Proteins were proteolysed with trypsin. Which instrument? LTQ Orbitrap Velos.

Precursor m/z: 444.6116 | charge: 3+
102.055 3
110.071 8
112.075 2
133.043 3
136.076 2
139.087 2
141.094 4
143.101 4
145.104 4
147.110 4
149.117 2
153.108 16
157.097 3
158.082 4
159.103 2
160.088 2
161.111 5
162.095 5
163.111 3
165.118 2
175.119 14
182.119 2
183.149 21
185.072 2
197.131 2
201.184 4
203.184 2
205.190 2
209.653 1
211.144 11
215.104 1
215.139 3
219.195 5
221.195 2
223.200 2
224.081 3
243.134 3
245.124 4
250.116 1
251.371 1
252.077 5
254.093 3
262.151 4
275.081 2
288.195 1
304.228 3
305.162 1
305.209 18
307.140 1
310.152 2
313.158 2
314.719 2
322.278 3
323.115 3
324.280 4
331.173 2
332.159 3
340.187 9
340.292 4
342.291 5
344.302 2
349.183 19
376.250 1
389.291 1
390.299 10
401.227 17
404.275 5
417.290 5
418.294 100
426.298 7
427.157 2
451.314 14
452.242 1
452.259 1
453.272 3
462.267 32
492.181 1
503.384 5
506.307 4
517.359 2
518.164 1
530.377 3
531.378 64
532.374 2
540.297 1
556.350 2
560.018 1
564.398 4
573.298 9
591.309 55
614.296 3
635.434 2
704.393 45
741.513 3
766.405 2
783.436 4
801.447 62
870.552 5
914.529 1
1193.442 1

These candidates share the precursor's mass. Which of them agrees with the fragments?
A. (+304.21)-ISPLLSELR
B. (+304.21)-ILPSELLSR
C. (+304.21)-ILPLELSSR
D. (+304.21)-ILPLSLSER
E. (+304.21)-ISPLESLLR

Answer C: (+304.21)-ILPLELSSR. b and y ions matched in the spectrum: 3 for A, 8 for B, 13 for C, 9 for D and 3 for E.

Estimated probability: 99%
Annotation: {"E immonium": 102.055, "y1": 175.119, "internal LP-CO": 183.149, "internal LP": 211.144, "internal LE-CO": 215.139, "internal LE": 243.134, "y2-NH3": 245.124, "y2": 262.151, "y3-H2O": 331.173, "y3-NH3": 332.159, "internal PLE": 340.187, "y3": 349.183, "a1": 390.299, "y7++": 401.227, "b1": 418.294, "internal LPLE": 453.272, "y4": 462.267, "a2": 503.384, "b2": 531.378, "y5-H2O": 573.298, "y5": 591.309, "y6": 704.393, "b4": 741.513, "y7-H2O": 783.436, "y7": 801.447, "b5": 870.552, "y8": 914.529}